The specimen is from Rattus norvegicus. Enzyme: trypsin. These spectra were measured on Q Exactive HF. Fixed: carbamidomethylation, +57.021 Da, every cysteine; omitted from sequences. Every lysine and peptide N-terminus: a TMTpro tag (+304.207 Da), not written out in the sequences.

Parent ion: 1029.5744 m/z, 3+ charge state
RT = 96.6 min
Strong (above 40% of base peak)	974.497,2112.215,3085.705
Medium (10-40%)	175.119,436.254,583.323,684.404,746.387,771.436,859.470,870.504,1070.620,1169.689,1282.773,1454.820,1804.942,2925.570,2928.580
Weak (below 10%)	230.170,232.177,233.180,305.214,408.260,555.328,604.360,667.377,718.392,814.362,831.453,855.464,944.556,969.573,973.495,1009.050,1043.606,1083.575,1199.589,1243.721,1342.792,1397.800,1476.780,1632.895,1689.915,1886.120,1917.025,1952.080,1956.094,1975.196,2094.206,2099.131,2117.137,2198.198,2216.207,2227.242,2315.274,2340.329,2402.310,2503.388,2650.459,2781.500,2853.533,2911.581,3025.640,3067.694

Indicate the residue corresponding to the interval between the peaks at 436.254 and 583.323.
It works out to 147.069, which fits phenylalanine (F) (residue mass 147.068).

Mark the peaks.
175.12	y1
684.40	y6
771.44	y7
870.50	y8
969.57	y9
1070.62	y10
1169.69	y11
1282.77	y12
1397.80	y13
1454.82	y14
436.25	b1
583.32	b2
746.39	b3
859.47	b4
974.50	b5
1632.90	b8
1689.92	b9
1804.94	b10
1009.05	b12++
667.38	y6-NH3
408.26	a1
555.33	a2
718.39	a3
831.45	internal PEKGD
305.21	cleaved tag

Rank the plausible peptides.
#1 MFYIDPEKGDIVTVVSPALLDR, probability 0.99

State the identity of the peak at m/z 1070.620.
m/z 1070.620 is y10: the last 10 residues (TVVSPALLDR), charge 1+.

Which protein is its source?
Cadherin-13 (Cdh13, F1M7X3), residues 328 to 349.

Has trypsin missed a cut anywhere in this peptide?
1 missed: after K8.